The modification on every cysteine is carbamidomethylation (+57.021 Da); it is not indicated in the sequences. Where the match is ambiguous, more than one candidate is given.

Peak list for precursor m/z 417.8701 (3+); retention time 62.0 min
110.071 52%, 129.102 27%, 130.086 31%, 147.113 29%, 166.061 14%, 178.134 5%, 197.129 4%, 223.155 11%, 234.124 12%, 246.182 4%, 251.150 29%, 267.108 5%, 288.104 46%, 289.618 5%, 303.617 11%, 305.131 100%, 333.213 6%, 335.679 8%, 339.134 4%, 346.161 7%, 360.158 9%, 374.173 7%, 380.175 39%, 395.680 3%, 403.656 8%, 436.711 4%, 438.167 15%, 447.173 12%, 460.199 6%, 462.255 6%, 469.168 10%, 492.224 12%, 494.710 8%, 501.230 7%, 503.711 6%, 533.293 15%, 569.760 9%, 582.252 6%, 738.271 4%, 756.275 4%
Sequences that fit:
#1 LHESDHAESVK [firm]
Mods: none
Chemical formula: C52H82N16O20
Calculated monoisotopic mass: 1250.5891 Da
Precursor error: -0.5 ppm
Intensity explained: 57%
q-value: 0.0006
Organism: Helicobacter pylori
Interpreted peaks: 147.113 y1, 246.182 y2, 333.213 y3, 462.255 y4, 533.293 y5, 335.679 y6^2, 436.711 y8^2, 501.230 y9^2, 569.760 y10^2, 380.175 y10^3, 251.150 b2, 582.252 b5, 360.158 b6^2, 395.680 b7^2, 460.199 b8^2, 503.711 b9^2, 129.102 y1-H2O, 130.086 y1-NH3, 492.224 y9-H2O^2, 494.710 b9-H2O^2, 223.155 a2, 267.108 internal HE, 469.168 internal HESD, 110.071 imm H

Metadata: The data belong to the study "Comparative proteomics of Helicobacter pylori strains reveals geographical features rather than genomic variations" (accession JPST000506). Sample conditions: organism: Helicobacter pylori. Digest: trypsin.